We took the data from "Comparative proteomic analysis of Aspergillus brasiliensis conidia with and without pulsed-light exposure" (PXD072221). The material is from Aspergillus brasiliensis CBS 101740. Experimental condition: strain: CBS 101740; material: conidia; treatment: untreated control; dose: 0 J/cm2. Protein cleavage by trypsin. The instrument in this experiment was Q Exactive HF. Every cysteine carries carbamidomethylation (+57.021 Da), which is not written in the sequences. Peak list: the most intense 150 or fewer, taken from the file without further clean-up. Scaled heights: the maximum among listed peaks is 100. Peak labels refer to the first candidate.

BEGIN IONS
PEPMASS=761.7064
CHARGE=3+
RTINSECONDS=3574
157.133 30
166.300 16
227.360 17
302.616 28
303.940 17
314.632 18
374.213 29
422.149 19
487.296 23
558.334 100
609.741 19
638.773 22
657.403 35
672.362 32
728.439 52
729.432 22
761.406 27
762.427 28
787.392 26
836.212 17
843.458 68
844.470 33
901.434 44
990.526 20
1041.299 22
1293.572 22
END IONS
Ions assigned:
m/z 374.213: y3
m/z 487.296: y4
m/z 558.334: y5
m/z 657.403: y6
m/z 728.439: y7
m/z 843.458: y8
m/z 990.526: y9
m/z 672.362: b6
m/z 787.392: b7
m/z 901.434: b8
m/z 1293.572: b11
m/z 638.773: b11-NH3²⁺
Likeliest peptide: TLRDSVDNYDNFDAVALAQR (near certain, 99%)
Calculated monoisotopic mass: 2282.0927 Da
Share of listed intensity explained: 60%
Organism: Aspergillus brasiliensis